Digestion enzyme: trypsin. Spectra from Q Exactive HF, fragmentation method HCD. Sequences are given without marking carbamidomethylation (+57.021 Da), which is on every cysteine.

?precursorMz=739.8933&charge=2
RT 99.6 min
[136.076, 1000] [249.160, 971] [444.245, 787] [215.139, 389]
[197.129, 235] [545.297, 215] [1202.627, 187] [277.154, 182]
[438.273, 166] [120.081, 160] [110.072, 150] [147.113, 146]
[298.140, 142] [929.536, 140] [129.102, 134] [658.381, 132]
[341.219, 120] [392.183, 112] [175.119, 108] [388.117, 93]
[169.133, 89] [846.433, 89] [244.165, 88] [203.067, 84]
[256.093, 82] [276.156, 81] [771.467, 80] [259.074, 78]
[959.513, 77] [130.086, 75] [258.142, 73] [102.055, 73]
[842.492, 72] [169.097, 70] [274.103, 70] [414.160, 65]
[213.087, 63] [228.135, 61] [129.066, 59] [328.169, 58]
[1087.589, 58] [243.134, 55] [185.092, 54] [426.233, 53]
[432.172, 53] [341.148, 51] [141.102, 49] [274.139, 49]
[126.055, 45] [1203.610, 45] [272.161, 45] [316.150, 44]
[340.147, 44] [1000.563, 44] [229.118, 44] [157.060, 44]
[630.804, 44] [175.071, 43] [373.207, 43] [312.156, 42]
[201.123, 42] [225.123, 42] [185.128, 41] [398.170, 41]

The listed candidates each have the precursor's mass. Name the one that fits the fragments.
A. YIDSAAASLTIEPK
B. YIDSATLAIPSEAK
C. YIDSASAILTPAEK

YIDSASAILTPAEK, candidate C.

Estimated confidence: 99%
Fragment assignments:
ion	m/z
y1	147.11
y2	276.16
y4	444.25
y5	545.30
y6	658.38
y7	771.47
y8	842.49
y9	929.54
y10	1000.56
y11	1087.59
y12	1202.63
b2	277.15
b3	392.18
b12	1203.61
y1-H2O	129.10
y1-NH3	130.09
y2-H2O	258.14
y4-H2O	426.23
a2	249.16
internal-PA-CO	141.10
internal-PA	169.10
internal-DS-CO	175.07
internal-AI	185.13
internal-LT-H2O	197.13
internal-ID-CO	201.12
internal-DS	203.07
internal-LT	215.14
internal-ID	229.12
internal-DSA-H2O	256.09
internal-SAI	272.16
internal-DSA	274.10
internal-PAE	298.14
internal-IDS	316.15
immonium E	102.06
immonium Y	136.08